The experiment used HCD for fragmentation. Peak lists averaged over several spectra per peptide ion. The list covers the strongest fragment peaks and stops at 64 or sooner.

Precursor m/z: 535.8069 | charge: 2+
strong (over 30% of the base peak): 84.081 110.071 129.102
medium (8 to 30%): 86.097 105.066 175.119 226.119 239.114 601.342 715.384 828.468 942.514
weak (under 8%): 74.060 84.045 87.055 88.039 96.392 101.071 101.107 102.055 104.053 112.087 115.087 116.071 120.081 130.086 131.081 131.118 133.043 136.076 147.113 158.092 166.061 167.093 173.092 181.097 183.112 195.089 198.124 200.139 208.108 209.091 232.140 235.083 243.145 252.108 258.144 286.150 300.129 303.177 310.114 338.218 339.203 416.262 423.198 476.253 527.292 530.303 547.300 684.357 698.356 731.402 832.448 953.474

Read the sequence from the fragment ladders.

The precursor at m/z 535.8069 with charge 2+ has a neutral mass of 1069.599 Da.

y series from the C-terminal end, starting value H2O + H+ (19.018):
y1 175.119: +156.101 = R
y2 232.140: +57.021 = G
y3 303.177: +71.037 = A
y4 416.262: +113.085 = L/I
y5 530.303: +114.041 = N
y6 601.342: +71.039 = A
y7 715.384: +114.042 = N
y8 828.468: +113.084 = L/I
y9 942.514: +114.046 = N
Taking the last y ion from MH+ leaves 128.09 = K

The peptide assignment is KNLNANIAGR, for which the calculated mass is 1069.599 Da. The steps do not tell L from I, so the letters chosen there are not shown by the ladders.

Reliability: secure
Labelled peaks:
84.081,immonium K-NH3
86.097,immonium L/I
87.055,immonium N
101.107,a1+
112.087,immonium R-NH3
158.092,y1-NH3+
175.119,y1+
226.119,b2-NH3+
232.140,y2+
243.145,b2+
286.150,y3-NH3+
300.129,internal-NAN
303.177,y3+
338.218,b3-H2O+
339.203,b3-NH3+
416.262,y4+
527.292,p-NH3++
530.303,y5+
601.342,y6+
698.356,y7-NH3+
715.384,y7+
828.468,y8+
942.514,y9+